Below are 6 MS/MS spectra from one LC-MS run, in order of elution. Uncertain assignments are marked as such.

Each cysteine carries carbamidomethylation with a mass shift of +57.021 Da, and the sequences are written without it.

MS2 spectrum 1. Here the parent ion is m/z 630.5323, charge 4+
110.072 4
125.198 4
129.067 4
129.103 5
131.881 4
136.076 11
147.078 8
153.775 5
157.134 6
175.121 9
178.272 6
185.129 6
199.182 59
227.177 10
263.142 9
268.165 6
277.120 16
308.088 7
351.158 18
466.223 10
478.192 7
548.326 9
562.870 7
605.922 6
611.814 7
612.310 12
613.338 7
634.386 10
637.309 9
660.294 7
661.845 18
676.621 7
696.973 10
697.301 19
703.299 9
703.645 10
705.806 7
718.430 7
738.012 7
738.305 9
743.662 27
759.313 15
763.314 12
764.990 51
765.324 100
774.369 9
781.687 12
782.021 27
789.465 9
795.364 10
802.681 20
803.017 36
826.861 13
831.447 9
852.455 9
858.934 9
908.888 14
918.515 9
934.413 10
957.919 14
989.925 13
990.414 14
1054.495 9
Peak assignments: {"y18+++ isotope": 765.324, "a2+": 199.182, "y18+++": 764.990, "y19+++ isotope": 803.017, "y19+++": 802.681, "y15-CH4SO++": 957.919, "b16-NH3++": 990.414, "y13++": 826.861, "y15++": 989.925, "Imm-Y": 136.076, "y7+": 934.413, "b2+": 227.177, "y6+": 774.369, "y1+": 175.121, "y5+": 637.309, "y15+++": 660.294, "y14+++": 605.922, "Imm-H": 110.072}
Match: LLGEQYYKDAM(ox)EQCHNYNAR
Confidence in the match: 0.90
Formula: C107H159N31O36S2
Error: -0.2 ppm
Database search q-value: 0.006
Taxon: Homo sapiens

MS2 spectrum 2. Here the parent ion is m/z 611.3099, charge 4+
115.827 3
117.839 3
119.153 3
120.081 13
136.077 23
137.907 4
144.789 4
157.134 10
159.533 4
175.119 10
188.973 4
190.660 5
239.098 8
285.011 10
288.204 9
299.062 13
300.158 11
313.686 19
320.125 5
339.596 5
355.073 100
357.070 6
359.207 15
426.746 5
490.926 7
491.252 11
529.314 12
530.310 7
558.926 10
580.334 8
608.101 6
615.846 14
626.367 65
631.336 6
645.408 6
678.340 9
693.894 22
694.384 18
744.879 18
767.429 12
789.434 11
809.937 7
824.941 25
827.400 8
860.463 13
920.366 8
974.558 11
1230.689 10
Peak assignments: {"y6+": 626.367, "Imm-Y": 136.077, "y6++": 313.686, "b14-H2O++": 744.879, "y3+": 359.207, "Imm-F": 120.081, "y5+": 529.314, "y7+": 789.434, "y1+": 175.119, "b15++": 827.400, "b11++": 631.336}
Match: SEFYKHIVLSGGSTM(ox)YPGLPSR
Confidence in the match: 0.90
Formula: C110H168N28O33S
Error: +2.3 ppm
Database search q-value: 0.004
Taxon: Homo sapiens

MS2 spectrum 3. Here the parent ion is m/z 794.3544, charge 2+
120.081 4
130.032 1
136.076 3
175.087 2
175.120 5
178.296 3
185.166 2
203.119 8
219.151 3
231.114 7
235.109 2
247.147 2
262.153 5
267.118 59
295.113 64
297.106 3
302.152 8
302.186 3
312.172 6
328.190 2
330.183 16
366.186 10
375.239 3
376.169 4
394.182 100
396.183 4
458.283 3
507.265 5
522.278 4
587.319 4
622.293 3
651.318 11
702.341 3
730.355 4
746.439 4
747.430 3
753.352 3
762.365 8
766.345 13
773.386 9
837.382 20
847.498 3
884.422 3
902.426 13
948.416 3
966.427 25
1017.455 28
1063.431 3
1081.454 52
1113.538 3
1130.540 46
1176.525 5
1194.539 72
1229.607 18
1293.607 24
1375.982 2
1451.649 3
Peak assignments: {"b3+": 394.182, "y10+": 1194.539, "b2+": 295.113, "a2+": 267.118, "y9+": 1081.454, "y10-CH4SO+": 1130.540, "y9-CH4SO+": 1017.455, "y8+": 966.427, "y11+": 1293.607, "y7+": 837.382, "y11-CH4SO+": 1229.607, "b3-CH4SO+": 330.183, "y8-CH4SO+": 902.426, "y6+": 766.345, "y5+": 651.318, "a3+": 366.186, "y7-CH4SO+": 773.386, "precursor-CH4SO++": 762.365, "b2-CH4SO+": 231.114, "y1+": 175.120, "y10-H2O+": 1176.525, "y2+": 262.153, "b4+": 507.265, "y5-CH4SO+": 587.319, "b3-H2O+": 376.169, "Imm-F": 120.081, "y4+": 522.278, "y3+": 375.239, "internal FV-CO": 219.151, "b5+": 622.293, "y8-H2O+": 948.416, "internal FV": 247.147, "internal VLD": 328.190}
Match: M(ox)FVLDEADEM(ox)LSR
Confidence in the match: 0.99
Formula: C66H106N16O25S2
Error: -0.9 ppm
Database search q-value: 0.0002

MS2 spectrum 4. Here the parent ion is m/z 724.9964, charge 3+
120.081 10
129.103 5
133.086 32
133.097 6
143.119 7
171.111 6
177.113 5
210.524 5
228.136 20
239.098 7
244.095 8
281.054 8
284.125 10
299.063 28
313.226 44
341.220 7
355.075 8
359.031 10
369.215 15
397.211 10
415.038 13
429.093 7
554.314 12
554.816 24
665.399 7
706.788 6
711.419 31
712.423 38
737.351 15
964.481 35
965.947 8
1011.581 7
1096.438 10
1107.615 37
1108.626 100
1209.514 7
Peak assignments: {"y9+": 964.481, "y6+": 737.351, "Imm-F": 120.081, "b9+": 1096.438, "b2+": 244.095, "b10+": 1209.514, "y1-H2O+": 129.103}
Match: NEEDEGKM(ox)FIGGLSWDTTK
Confidence in the match: 0.60

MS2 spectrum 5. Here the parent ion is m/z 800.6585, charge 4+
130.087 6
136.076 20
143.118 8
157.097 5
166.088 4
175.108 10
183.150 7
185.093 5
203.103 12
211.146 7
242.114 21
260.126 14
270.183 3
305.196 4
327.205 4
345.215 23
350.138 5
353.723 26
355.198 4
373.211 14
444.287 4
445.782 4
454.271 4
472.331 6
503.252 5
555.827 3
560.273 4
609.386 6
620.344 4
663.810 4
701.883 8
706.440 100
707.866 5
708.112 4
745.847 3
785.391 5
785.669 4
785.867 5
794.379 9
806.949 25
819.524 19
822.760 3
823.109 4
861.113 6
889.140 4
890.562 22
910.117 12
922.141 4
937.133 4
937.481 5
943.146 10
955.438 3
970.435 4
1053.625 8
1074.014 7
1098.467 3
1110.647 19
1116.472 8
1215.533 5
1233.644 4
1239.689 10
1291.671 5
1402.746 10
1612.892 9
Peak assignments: {"y6+": 706.440, "y6++": 353.723, "y14++": 806.949, "a4+": 345.215, "y8+": 890.562, "b3-H2O+": 242.114, "Imm-Y": 136.076, "y10+": 1110.647, "y7+": 819.524, "b4+": 373.211, "b3+": 260.126, "b2+": 203.103, "y11+": 1239.689, "y12+": 1402.746, "y26+++": 943.146, "a2+": 175.108, "y14+": 1612.892, "b16++": 794.379, "y9+": 1053.625, "y12++": 701.883, "b21++": 1074.014, "internal PI": 211.146, "internal PI-CO": 183.150, "y24+++": 861.113, "y5+": 609.386, "y4+": 472.331, "b2-H2O+": 185.093, "internal GV": 157.097, "internal YEG": 350.138, "internal PIYE": 503.252, "y8++": 445.782, "y5++": 305.196, "b5-H2O+": 454.271, "b4-H2O+": 355.198, "y11++": 620.344, "internal PIYEG": 560.273, "y23++": 1233.644, "internal GIV": 270.183, "y10++": 555.827, "y23+++": 822.760}
Match: TTGIVM(ox)DSGDGVTHTVPIYEGYALPHAILR
Confidence in the match: 0.99
Formula: C142H223N37O45S
Error: +0.9 ppm
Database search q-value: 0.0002

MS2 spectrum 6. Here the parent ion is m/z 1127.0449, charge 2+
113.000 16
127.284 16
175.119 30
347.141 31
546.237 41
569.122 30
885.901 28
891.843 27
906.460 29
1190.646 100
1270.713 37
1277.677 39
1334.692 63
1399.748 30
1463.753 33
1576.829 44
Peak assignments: {"y10+": 1190.646, "y12+": 1334.692, "y14+": 1576.829, "b5+": 546.237, "y11+": 1277.677, "y13+": 1463.753, "b3+": 347.141, "y1+": 175.119, "y13-CH4SO+": 1399.748}
Match: M(ox)QAQAMLEGSPQLNM(ox)VGLFR
Confidence in the match: 0.90
Formula: C95H157N27O30S3
Error: +0.0 ppm
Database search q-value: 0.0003
Taxon: Homo sapiens

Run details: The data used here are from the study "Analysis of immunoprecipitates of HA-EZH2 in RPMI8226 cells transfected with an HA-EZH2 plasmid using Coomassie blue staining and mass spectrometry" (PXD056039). Organism: Homo sapiens. Sample details: strain: RPMI8226; material: myeloma cell line immunoprecipitate; genotype: transfected with HA-EZH2 plasmid; treatment: anti-HA immunoprecipitation (bait HA-EZH2); extract: anti-HA immunoprecipitate, SDS-PAGE gel band, trypsin digest. Proteolysis: trypsin. Instrument used: LTQ Orbitrap. Fragmentation used: HCD.